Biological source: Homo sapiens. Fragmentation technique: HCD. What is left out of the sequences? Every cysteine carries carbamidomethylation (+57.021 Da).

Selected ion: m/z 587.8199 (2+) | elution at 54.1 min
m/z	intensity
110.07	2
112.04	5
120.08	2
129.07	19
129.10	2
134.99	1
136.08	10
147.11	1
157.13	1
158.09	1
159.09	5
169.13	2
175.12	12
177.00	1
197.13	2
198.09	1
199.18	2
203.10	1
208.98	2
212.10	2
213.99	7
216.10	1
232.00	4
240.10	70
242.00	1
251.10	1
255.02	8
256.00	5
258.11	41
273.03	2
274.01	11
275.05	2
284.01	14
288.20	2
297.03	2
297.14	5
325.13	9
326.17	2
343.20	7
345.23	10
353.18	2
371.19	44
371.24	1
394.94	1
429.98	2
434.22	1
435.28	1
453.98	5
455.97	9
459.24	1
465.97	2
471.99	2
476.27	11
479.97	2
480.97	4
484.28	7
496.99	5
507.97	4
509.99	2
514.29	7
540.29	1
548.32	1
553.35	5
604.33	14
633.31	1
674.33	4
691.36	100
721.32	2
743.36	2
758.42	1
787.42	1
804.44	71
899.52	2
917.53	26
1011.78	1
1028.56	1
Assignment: [+42.0106]-SQLISQMGIR
Certainty: 0.99
Mods: acetylation on the N-terminus; Bond coverage: 8 of 9
Peak assignments:
y1-NH3 158.09
y1 175.12
internal SQ-H2O 198.09
internal SQ 216.10
b2-H2O 240.10
b2 258.11
y2 288.20
a3 343.20
y3 345.23
b3-H2O 353.18
b3 371.19
y4-NH3 459.24
y4 476.27
b4 484.28
y9-H2O²⁺ 514.29
y5 604.33
y6-NH3 674.33
y6 691.36
y7-NH3 787.42
y7 804.44
y8-H2O 899.52
y8 917.53
y9-NH3 1028.56